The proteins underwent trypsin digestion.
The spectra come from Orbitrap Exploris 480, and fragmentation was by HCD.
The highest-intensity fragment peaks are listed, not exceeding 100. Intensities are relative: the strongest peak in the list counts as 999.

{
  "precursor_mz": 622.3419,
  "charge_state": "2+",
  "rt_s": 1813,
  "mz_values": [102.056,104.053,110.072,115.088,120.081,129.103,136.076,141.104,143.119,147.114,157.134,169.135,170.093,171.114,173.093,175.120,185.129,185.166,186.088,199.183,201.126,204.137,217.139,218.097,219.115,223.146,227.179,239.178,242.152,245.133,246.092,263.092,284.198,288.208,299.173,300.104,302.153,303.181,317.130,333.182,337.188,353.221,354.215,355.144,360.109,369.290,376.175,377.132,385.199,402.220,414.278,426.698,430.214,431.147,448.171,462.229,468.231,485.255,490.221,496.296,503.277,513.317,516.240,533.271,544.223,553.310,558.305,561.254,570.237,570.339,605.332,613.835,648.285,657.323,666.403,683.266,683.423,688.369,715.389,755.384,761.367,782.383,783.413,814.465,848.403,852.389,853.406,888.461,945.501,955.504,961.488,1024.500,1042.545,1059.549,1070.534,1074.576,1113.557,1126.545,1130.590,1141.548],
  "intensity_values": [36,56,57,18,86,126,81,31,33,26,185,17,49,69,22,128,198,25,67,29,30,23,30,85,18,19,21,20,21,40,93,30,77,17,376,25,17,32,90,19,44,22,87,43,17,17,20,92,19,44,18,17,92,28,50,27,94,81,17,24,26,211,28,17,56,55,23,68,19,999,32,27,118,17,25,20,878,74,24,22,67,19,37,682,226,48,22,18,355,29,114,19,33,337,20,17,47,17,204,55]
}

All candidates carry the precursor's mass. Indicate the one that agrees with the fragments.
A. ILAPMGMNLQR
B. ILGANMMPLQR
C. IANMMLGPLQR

Candidate C: IANMMLGPLQR. Matched b and y ions per candidate: 4 for A, 6 for B and 13 for C.

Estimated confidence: 0.99
Fragment assignments: 104.05 Imm-M; 143.12 int. LG-CO; 157.13 a(2); 171.11 int. LG; 175.12 y(1); 185.13 b(2); 186.09 int. AN; 217.14 int. ML-CO; 218.10 int. NM-CO; 242.15 int. LQ; 245.13 int. ML; 246.09 int. NM; 263.09 int. MM; 299.17 b(3); 302.15 int. MLG; 303.18 y(2); 317.13 int. ANM; 376.18 int. MML; 377.13 int. NMM; 402.22 a(4); 430.21 b(4); 448.17 int. ANMM; 490.22 int. NMML; 513.32 y(4); 544.22 b(5)-NH3; 553.31 y(5)-NH3; 561.25 b(5); 570.34 y(5); 666.40 y(6)-NH3; 683.42 y(6); 814.47 y(7); 945.50 y(8); 1059.55 y(9); 1113.56 y(10)-NH3; 1130.59 y(10)